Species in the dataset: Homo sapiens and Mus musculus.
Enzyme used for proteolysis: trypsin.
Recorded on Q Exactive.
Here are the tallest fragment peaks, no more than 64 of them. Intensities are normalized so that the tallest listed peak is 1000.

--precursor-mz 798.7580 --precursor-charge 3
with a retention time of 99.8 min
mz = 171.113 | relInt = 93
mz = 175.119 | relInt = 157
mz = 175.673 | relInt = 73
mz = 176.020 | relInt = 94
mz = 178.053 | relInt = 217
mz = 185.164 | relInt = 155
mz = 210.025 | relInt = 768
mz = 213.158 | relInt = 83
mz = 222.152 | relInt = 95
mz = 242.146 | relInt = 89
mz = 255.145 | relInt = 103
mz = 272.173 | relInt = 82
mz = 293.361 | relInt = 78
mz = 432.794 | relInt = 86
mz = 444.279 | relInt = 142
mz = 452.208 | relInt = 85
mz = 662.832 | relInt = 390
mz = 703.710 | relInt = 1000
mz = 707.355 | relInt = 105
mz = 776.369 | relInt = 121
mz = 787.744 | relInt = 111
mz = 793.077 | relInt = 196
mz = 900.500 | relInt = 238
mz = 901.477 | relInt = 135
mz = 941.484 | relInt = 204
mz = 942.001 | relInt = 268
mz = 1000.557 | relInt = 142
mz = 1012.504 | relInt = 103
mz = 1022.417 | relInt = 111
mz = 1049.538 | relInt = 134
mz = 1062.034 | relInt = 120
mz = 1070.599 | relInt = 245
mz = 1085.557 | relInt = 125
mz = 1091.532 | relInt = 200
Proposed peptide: GLDARPEVTRNDVAPTLMSVPR
P(correct): 90%
Elemental formula: C101H172N32O33S
Calculated monoisotopic mass: 2393.2485 Da
Species: Homo sapiens
What each peak is:
171.113: b2+
175.119: y1+
255.145: y2-NH3+
272.173: y2+
662.832: b12++
703.710: y19+++
793.077: p-NH3+++
900.500: y8+
941.484: y17++
1012.504: b19++
1062.034: b20++
1070.599: y10+